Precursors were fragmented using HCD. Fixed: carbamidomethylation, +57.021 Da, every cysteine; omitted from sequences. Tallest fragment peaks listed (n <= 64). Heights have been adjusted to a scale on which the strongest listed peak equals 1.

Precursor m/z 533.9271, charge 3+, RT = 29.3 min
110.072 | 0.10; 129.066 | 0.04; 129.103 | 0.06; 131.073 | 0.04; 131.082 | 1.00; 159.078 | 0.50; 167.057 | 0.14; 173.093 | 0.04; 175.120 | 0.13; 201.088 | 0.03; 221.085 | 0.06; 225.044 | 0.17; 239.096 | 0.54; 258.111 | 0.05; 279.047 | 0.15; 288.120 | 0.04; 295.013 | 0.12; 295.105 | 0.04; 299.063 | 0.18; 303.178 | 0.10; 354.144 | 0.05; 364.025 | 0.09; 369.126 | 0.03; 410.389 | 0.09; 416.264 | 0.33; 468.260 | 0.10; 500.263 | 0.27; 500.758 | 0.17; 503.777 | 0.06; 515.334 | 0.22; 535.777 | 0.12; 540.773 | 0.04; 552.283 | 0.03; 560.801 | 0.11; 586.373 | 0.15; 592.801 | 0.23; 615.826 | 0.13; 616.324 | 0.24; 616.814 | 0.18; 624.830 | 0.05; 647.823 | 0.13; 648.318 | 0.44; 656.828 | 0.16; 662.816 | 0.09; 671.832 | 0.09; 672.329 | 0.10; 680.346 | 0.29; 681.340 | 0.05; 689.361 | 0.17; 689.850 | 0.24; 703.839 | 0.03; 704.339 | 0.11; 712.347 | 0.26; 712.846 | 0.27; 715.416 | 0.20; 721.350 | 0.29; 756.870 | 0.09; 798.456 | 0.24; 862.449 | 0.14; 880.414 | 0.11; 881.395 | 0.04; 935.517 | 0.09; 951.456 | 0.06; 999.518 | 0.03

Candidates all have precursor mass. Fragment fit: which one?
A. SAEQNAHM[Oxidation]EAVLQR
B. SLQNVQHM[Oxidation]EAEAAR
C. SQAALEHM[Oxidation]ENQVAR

Candidate A.

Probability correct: 99%
Peak assignments: y1 at 175.120, y2 at 303.178, y3 at 416.264, y4 at 515.334, y5 at 586.373, y6 at 715.416, y7 at 862.449, y8 at 999.518, y8²⁺ at 500.263, y9²⁺ at 535.777, y10²⁺ at 592.801, y11²⁺ at 656.828, y12²⁺ at 721.350, y13²⁺ at 756.870, b2 at 159.078, b3 at 288.120, y7-CH4SO at 798.456, y8-CH4SO at 935.517, y8-CH4SO²⁺ at 468.260, y9-CH4SO²⁺ at 503.777, y10-CH4SO²⁺ at 560.801, y11-CH4SO²⁺ at 624.830, y11-H2O²⁺ at 647.823, y11-NH3²⁺ at 648.318, y12-H2O²⁺ at 712.347, y12-NH3²⁺ at 712.846, a2 at 131.082, AE-CO internal at 173.093, AE internal at 201.088, EQ internal at 258.111, immonium H at 110.072